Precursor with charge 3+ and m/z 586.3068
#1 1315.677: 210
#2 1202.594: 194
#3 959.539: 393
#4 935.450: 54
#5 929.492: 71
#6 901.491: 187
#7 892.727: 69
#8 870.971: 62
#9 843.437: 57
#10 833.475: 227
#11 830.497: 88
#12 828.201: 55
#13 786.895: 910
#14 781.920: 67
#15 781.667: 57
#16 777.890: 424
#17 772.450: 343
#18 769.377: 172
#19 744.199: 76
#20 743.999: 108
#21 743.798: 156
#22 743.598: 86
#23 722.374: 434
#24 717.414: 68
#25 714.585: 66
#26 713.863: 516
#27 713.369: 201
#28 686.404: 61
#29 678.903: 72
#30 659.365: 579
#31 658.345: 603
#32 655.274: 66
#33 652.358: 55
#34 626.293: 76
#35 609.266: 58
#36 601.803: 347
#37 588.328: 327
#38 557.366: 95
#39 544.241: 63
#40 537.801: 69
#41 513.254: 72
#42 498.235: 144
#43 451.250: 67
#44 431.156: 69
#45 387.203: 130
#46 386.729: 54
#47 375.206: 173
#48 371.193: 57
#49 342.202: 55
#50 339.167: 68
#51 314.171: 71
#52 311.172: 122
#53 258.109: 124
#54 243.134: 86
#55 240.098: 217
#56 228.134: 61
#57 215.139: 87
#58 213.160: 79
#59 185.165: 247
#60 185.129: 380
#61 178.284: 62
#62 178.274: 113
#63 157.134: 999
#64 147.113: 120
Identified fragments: 147.11 y1 | 157.13 a2 | 185.13 b2 | 215.14 internal LE-CO | 240.10 internal EQ-H2O | 243.13 internal LE | 258.11 internal EQ | 314.17 b3 | 339.17 internal QLN(-nh3) | 371.19 internal LEQ | 375.21 y3 | 386.73 y7++ | 431.16 internal N(-nh3)GFE | 451.25 y8++ | 588.33 y5 | 601.80 y11++ | 658.35 y12++ | 659.37 y6 | 713.37 y13-H2O++ | 713.86 y13-NH3++ | 722.37 y13++ | 772.45 y7 | 777.89 y14-H2O++ | 786.90 y14++ | 843.44 y15++ | 901.49 y8 | 1202.59 y11 | 1315.68 y12
Leading candidate: ALEQLN(-nh3)GFELAGRPMK (0.70) / something unlisted (0.30)
Observed mass: 1755.899 Da

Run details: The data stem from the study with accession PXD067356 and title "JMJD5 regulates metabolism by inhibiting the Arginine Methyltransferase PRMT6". Species listed for the study: Homo sapiens and Mus musculus. The sample: genotype: JMJD5 wild type. The protease here was trypsin. Note that the data were acquired on Orbitrap Fusion Lumos with HCD fragmentation.